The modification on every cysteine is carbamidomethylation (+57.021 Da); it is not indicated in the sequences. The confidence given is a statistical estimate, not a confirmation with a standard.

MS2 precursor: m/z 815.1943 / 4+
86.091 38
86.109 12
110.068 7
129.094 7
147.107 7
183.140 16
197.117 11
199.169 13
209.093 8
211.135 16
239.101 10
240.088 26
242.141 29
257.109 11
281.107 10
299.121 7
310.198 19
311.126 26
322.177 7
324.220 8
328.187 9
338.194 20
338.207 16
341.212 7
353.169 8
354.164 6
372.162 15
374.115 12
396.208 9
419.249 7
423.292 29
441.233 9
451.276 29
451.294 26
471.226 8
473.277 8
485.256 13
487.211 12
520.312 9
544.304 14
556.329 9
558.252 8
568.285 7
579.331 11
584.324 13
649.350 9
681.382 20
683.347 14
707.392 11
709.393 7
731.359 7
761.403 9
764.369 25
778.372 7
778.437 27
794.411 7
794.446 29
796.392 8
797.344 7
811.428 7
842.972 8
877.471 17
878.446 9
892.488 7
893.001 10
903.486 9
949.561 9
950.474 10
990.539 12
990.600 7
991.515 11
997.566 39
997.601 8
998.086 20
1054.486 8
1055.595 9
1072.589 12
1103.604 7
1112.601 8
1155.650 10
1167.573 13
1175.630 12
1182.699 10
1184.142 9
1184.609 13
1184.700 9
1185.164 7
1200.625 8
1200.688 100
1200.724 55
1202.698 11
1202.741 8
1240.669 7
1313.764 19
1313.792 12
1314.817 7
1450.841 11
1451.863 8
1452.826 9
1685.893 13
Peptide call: (pyro)-QILIQQALGSNDPIVYAHLPIILDETSGKK, 0.99
Mods: cyclisation to pyroglutamate on the N-terminus | Elemental formula: C148H241N37O45 | Calculated mass: 3256.7707 Da | Share of listed intensity explained: 30% | Bond coverage: 15 of 29 | Source protein: GlutamylGlutaminyl-tRNA synthetase (gltX2, Q9ZLJ1) | Organism: Helicobacter pylori | Measured neutral mass: 3256.748 Da | Order not shown by the fragments: Q1-L3, Q5-A7, G9-D12, P13-I14, Y16-A17, P20-I21, T26-K30
Fragment assignments: 1200.688 [y11]; 997.566 [y18++]; 423.292 [a4]; 778.437 [b7]; 451.294 [b4]; 764.369 [y7]; 681.382 [internal PIILDE]; 1313.764 [y12]; 877.471 [y8]; 338.207 [b3]; 1175.630 [y22-NH3++]; 990.539 [y9]; 1450.841 [y13]; 520.312 [y5]; 649.350 [y6]; 1184.142 [y22++]; 842.972 [y15++]; 473.277 [internal PIVY]; 1240.669 [y23++]; 892.488 [y16++]; 1103.604 [y20-NH3++]

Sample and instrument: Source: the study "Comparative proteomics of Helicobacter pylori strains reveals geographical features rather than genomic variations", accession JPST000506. Experimental condition: organism: Helicobacter pylori. Protease for the digest: trypsin.